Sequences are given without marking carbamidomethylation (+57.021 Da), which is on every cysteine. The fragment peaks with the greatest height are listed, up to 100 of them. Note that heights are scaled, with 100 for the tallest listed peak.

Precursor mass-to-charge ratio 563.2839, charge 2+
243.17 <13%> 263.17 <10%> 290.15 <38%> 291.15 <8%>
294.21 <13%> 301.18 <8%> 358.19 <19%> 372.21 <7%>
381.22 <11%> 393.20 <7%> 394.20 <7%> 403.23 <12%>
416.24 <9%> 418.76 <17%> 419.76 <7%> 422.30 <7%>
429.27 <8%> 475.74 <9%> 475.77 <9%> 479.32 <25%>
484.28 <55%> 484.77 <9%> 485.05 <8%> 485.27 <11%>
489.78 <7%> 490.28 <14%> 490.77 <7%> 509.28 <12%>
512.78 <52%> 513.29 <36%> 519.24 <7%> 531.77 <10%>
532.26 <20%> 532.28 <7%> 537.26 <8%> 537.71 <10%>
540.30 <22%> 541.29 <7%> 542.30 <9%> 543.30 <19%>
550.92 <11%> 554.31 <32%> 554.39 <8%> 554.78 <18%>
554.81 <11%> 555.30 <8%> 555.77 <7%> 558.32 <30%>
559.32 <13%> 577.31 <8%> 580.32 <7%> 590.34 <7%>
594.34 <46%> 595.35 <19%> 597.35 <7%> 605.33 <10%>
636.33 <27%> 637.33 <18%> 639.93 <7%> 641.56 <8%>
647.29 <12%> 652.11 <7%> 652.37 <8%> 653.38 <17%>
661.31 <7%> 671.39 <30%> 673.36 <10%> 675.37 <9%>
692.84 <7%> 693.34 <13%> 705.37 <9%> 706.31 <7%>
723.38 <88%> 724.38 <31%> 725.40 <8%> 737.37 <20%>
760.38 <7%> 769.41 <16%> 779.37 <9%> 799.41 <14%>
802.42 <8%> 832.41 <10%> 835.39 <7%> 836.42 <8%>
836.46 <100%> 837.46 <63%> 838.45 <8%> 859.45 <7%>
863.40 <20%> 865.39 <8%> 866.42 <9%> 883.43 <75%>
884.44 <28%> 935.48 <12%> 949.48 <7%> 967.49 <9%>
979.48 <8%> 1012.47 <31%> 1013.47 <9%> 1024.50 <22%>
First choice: TGMLEDGKKF [near certain]
Modified residues: none
Molecular formula: C49H80N12O16S
Precursor mass error: -0.3 ppm
Explained intensity: 42%
Annotation: 294.21 = y2; 422.30 = y3; 479.32 = y4; 594.34 = y5; 723.38 = y6; 836.46 = y7; 418.76 = y7++; 967.49 = y8; 484.28 = y8++; 1024.50 = y9; 512.78 = y9++; 290.15 = b3; 403.23 = b4; 532.26 = b5; 647.29 = b6; 832.41 = b8; 577.31 = y5-NH3; 705.37 = y6-H2O; 949.48 = y8-H2O; 554.31 = prec-H2O++; 595.35 = y5 13C; 724.38 = y6 13C; 837.46 = y7 13C

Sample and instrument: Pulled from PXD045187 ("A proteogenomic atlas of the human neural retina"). The sample comes from Homo sapiens. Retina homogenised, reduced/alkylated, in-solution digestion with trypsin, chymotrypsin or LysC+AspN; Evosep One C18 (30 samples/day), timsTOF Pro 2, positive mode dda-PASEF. The sample: material: neural retina; clinical group: healthy (no visual impairment). Proteolysis was carried out with chymotrypsin. Instrument for these spectra: timsTOF Pro 2. Expect fragment mass errors of up to 0.5 m/z.